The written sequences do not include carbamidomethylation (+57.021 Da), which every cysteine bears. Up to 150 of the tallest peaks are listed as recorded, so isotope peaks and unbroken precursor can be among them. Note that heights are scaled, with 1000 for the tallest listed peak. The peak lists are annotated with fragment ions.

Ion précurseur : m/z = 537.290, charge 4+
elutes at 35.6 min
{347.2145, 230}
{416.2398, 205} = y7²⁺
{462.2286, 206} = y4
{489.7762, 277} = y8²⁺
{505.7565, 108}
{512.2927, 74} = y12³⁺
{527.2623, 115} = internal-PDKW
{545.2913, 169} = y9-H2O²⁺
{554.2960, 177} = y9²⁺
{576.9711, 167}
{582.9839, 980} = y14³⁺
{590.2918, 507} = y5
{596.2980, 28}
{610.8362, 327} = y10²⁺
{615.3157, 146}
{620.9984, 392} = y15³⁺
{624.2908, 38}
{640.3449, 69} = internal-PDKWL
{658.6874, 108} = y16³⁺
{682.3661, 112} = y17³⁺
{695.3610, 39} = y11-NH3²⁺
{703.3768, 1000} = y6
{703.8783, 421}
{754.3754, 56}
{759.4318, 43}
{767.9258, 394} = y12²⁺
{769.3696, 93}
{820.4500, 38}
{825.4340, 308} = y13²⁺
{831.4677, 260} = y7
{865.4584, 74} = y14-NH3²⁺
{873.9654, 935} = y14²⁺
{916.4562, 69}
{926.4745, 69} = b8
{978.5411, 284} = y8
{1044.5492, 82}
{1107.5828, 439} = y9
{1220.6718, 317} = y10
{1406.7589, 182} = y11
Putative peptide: TALNPDKWLEFKLQDTAR, confident
Explained intensity: 84%
Protein's organism: Arabidopsis thaliana
Neutral mass: 2145.131 Da
Residues the ladder does not order: D15-R18

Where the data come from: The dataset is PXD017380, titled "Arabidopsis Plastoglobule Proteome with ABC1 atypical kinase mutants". Biological source: Arabidopsis thaliana. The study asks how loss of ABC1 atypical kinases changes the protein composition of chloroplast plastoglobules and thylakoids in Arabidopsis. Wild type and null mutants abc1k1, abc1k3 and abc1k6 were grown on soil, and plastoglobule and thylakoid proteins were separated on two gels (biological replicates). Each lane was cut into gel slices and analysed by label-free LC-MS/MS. Recorded for this sample: strain: Col-0; time: 2.5 weeks growth; medium: soil, 16 hour photoperiod. Proteolysis: trypsin. Acquisition was done on Q Exactive.